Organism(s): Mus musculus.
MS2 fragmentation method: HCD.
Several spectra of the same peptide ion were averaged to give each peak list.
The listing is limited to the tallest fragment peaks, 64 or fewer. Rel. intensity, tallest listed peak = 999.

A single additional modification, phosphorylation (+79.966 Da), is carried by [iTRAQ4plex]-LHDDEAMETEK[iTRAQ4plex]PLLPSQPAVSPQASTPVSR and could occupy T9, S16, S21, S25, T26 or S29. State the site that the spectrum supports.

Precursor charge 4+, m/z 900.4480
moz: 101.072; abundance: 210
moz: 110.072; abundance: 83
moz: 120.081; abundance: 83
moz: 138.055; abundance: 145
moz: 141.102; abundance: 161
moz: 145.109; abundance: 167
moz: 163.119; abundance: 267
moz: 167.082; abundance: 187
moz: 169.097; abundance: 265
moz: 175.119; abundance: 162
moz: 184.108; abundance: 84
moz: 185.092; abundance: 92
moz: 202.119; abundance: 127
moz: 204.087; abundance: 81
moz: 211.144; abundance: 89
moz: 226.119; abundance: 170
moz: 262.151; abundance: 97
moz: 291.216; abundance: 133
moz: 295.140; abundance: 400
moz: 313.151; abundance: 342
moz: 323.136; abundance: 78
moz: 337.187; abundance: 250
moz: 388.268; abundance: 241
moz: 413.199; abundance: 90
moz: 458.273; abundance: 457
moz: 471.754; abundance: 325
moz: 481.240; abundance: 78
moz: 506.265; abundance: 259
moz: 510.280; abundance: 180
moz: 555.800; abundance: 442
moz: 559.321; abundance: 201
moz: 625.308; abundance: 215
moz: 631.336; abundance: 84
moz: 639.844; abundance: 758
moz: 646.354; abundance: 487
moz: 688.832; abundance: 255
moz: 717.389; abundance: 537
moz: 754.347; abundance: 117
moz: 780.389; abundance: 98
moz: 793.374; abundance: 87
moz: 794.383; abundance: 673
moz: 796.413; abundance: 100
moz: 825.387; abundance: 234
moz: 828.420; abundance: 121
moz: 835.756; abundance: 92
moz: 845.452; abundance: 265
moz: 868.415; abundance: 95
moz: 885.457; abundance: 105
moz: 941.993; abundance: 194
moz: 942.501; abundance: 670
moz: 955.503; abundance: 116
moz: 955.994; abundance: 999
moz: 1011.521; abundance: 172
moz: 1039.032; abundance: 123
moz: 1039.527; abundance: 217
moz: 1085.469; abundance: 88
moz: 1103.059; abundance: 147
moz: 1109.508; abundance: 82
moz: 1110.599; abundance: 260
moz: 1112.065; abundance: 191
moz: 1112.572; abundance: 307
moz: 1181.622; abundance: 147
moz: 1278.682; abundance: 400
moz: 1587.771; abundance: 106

The assignment to S21 agrees with y(6) at 646.354, y(7) at 717.389 and y(9) at 942.501, while the assignment to S25 does not. Ion evidence (y(13) 2+ at 688.832, y(10) at 1109.508 and b(17) 2+ at 1112.065) fits S21, not S16. y(6) at 646.354, y(7) at 717.389 and y(9) at 942.501: consistent with S21, not with T26. Site: S21. Peptide: [iTRAQ4plex]-LHDDEAMETEK[iTRAQ4plex]PLLPSQPAVS[Phospho]PQASTPVSR.

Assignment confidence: secure
Ion assignments: 101.07 = immonium Q | 110.07 = immonium H | 141.10 = PA-CO internal | 145.11 = cleaved tag | 167.08 = PS-H2O internal | 169.10 = PA internal | 175.12 = y(1) | 185.09 = PS internal | 211.14 = PL internal | 226.12 = QP internal | 262.15 = y(2) | 295.14 = PSQ-H2O internal | 313.15 = PSQ internal | 413.20 = b(6) 2+ | 458.27 = y(4) | 471.75 = y(9) 2+ | 481.24 = PSQPA internal | 506.27 = y(10)-H3PO4 2+ | 510.28 = b(3) | 555.80 = y(11)-H3PO4 2+ | 559.32 = y(5) | 625.31 = b(4) | 639.84 = y(13)-H3PO4 2+ | 646.35 = y(6) | 688.83 = y(13) 2+ | 717.39 = y(7) | 754.35 = b(5) | 794.38 = b(11) 2+ | 825.39 = b(6) | 828.42 = y(8)-NH3 | 845.45 = y(8) | 942.50 = y(9) | 955.99 = b(14) 2+ | 1011.52 = y(10)-H3PO4 | 1039.03 = b(16)-H2O 2+ | 1039.53 = b(16)-NH3 2+ | 1085.47 = b(8) | 1103.06 = b(17)-H2O 2+ | 1109.51 = y(10) | 1110.60 = y(11)-H3PO4 | 1112.07 = b(17) 2+ | 1112.57 = b(17) 2+ iso1 | 1181.62 = y(12)-H3PO4 | 1278.68 = y(13)-H3PO4 | 1587.77 = b(11)